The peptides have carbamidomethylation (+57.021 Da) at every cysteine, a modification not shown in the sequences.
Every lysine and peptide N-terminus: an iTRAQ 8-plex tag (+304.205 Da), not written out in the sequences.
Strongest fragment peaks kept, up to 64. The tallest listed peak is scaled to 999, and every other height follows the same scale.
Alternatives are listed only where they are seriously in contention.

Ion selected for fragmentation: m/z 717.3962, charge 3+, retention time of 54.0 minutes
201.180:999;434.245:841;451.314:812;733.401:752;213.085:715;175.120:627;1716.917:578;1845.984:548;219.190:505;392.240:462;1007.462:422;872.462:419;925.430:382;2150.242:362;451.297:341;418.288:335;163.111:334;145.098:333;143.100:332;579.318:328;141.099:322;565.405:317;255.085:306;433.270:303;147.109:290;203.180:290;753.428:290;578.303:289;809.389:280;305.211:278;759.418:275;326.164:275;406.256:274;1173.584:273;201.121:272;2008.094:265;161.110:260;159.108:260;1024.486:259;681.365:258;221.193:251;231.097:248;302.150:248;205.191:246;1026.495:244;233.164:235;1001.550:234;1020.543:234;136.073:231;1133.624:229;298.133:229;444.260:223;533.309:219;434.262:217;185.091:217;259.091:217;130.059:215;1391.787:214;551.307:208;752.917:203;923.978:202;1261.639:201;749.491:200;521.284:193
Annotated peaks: 175.120: y1 | 733.401: y7 | 1391.787: y12 | 434.262: b1 | 759.418: b4 | 1001.550: b6 | 305.211: cleaved tag
Proposed peptide: EPDLLELFRPFGAVSR, probable, 90%
Theoretical neutral mass: 2149.1838 Da; Error: -7.9 ppm; Backbone bonds with an ion: 5 of 15; Neutral mass: 2149.167 Da; Order not fixed by the main ion series: P2-L4, L5-E6, L7-R9, P10-S15

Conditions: Organism: Arachis hypogaea. The sample: run type: fraction series; material: shell; extract: high-pH reversed-phase peptide fraction; itraq channels: mixed treatment conditions. Proteins were subjected to digestion with trypsin. Instrument = TripleTOF 5600.